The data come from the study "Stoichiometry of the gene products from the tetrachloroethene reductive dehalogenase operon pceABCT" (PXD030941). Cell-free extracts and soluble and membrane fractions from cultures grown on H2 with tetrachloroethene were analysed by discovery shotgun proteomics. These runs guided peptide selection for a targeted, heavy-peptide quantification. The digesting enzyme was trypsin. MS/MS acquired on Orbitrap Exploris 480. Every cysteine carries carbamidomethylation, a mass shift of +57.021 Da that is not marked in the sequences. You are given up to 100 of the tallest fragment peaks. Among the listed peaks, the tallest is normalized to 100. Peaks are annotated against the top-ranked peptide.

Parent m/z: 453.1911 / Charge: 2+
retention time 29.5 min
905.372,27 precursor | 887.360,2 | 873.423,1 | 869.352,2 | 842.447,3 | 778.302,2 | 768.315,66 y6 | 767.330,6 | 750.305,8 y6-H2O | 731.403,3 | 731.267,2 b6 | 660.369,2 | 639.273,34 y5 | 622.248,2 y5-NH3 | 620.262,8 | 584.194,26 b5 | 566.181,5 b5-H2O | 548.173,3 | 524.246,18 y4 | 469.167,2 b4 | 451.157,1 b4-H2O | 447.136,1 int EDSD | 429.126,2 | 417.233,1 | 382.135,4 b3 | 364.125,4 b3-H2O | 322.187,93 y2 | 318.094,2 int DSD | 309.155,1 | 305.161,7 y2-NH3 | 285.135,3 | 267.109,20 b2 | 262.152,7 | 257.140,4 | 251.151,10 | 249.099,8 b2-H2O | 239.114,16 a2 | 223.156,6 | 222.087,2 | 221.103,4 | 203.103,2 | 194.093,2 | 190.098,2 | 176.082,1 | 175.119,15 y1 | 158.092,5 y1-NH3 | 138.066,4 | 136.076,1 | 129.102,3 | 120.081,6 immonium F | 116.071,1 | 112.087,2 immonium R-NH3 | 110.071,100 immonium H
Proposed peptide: HEDSDFR 99%
Monoisotopic mass: 904.3675 Da; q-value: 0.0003; Observed mass: 904.368 Da; Stretches of unproven order: none